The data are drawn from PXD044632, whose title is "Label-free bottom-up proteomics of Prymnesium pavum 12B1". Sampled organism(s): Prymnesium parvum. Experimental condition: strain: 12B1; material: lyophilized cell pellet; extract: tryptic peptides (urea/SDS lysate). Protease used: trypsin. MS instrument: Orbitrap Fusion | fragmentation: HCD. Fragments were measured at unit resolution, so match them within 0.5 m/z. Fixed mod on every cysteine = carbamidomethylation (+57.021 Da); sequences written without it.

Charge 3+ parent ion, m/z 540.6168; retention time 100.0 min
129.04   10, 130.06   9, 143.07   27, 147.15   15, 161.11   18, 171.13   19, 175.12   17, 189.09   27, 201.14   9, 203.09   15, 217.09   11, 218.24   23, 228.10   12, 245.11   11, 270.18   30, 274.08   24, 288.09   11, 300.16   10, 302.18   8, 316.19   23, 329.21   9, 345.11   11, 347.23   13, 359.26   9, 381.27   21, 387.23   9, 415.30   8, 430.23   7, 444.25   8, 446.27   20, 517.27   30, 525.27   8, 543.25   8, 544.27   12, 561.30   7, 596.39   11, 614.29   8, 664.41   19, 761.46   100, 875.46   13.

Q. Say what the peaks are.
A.
| m/z | ion |
|---|---|
| 147.15 | y1+ |
| 218.24 | y2+ |
| 347.23 | y3+ |
| 446.27 | y4+ |
| 517.27 | y5+ |
| 664.41 | y6+ |
| 761.46 | y7+ |
| 381.27 | y7++ |
| 875.46 | y8+ |
| 189.09 | b2+ |
| 288.09 | b3+ |
| 359.26 | b4+ |
| 561.30 | b6+ |
| 430.23 | b9++ |
| 201.14 | y2-NH3+ |
| 329.21 | y3-H2O+ |
| 171.13 | b2-H2O+ |
| 270.18 | b3-H2O+ |
| 614.29 | b7-H2O+ |
| 161.11 | a2+ |
| 543.25 | b6-H2O+ or b11-H2O++ |

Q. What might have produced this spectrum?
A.
1. STVAMAALNPFAVEAK (firm)